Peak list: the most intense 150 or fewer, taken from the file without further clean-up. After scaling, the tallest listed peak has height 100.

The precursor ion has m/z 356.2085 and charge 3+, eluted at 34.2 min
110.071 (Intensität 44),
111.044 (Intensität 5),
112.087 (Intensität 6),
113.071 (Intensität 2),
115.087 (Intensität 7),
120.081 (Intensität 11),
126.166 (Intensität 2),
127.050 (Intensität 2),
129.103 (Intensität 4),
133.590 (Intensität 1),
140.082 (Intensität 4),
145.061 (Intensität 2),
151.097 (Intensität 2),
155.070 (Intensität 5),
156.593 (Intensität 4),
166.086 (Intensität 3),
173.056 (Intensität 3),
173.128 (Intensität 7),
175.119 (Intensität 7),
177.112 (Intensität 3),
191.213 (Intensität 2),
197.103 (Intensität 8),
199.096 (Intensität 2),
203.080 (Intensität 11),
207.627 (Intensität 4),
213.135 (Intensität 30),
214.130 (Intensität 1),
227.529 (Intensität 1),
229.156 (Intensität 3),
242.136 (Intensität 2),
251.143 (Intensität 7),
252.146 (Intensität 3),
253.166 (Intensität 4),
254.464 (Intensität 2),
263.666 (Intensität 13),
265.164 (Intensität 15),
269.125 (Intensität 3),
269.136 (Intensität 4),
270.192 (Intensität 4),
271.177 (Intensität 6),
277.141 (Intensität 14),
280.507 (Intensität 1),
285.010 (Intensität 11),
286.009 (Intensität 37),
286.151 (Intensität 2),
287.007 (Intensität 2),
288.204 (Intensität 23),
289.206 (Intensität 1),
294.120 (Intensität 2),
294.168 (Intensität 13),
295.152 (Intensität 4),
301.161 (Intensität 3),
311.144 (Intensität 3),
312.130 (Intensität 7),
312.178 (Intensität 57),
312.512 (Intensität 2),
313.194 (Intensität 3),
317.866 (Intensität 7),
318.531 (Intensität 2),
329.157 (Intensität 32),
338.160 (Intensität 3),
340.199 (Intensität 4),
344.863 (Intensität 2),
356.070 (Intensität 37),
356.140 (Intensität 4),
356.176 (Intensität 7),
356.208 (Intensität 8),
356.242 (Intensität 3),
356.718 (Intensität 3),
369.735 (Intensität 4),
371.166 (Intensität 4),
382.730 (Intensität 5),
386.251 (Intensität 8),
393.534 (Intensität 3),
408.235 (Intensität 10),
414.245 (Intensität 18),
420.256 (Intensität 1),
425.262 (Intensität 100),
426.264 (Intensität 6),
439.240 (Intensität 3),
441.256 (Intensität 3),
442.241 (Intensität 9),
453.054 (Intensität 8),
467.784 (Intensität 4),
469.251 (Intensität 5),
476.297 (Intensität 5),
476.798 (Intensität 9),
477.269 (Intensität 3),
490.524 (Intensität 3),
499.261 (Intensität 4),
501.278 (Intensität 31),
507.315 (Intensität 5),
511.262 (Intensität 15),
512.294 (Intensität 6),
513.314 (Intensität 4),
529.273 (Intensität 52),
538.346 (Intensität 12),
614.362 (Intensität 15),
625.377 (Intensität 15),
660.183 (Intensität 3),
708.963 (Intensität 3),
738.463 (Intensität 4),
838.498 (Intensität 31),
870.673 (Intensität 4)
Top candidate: DGRLSIHRI
Probability correct: 99%
Theoretical neutral mass: 1065.6043 Da
Mass error: -0.6 ppm
Bonds covered: 7 of 8
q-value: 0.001
Species: Homo sapiens
Residues whose order the peaks leave open: R8-I9
Explained peaks: Imm-H at 110.071, Imm-R-NH3 at 112.087, a2 at 145.061, b2 at 173.056, y3 2+ at 213.135, GR internal at 214.130, y2-H2O at 270.192, y2-NH3 at 271.177, y2 at 288.204, y2 isotope at 289.206, HR internal at 294.168, a3 at 301.161, b3-H2O at 311.144, b3-NH3 at 312.130, y5 2+ at 313.194, y8 3+ at 317.866, b3 at 329.157, precursor 3+ at 356.208, y6 2+ at 369.735, y3-NH3 at 408.235, a4 at 414.245, y3 at 425.262, y3 isotope at 426.264, b4 at 442.241, y8-NH3 2+ at 467.784, y8 2+ at 476.297, a5 at 501.278, b5-H2O at 511.262, b5 at 529.273, y4 at 538.346, y5 at 625.377, y6 at 738.463

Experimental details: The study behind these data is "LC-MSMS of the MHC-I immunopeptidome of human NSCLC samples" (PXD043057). Organism of origin: Homo sapiens. Recorded for this sample: material: lung tumor tissue; clinical group: non-small cell lung carcinoma; extract: MHC class I immunoprecipitation (W6/32), eluted peptides. The peptides went into the measurement without being digested by a protease. MS/MS acquired on orbitrap.